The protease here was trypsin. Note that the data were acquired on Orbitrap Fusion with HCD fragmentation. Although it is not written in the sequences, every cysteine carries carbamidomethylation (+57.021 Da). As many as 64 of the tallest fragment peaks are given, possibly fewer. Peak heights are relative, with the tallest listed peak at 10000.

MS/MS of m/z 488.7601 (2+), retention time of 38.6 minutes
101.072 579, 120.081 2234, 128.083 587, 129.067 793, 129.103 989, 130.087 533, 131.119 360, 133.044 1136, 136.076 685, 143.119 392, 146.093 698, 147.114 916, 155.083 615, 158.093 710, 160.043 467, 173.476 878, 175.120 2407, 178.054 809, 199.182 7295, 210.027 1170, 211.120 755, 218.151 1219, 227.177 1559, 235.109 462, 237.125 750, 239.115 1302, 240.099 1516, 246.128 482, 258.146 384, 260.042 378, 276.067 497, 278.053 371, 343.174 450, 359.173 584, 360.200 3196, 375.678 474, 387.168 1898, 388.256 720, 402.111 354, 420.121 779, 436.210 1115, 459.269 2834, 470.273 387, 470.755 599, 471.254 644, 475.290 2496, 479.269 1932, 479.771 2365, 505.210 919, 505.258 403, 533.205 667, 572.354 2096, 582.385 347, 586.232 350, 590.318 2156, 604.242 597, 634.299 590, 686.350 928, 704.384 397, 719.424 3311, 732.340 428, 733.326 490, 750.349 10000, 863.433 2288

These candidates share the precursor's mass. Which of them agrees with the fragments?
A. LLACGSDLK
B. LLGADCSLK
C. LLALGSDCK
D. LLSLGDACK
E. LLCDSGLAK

E - LLCDSGLAK. b and y ions that find a matching peak: 5 for A, 5 for B, 5 for C, 5 for D and 9 for E.

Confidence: secure, 99%
Marked peaks: 750.349 y7, 199.182 a2, 475.290 y5, 863.433 y8, 590.318 y6, 227.177 b2, 218.151 y2, 133.044 immonium C(cam), 129.103 y1-H2O, 147.114 y1, 420.121 CDSG internal, 388.256 y4, 130.087 y1-NH3, 733.326 y7-NH3, 375.678 y7^2, 732.340 y7-H2O, 258.146 SGL internal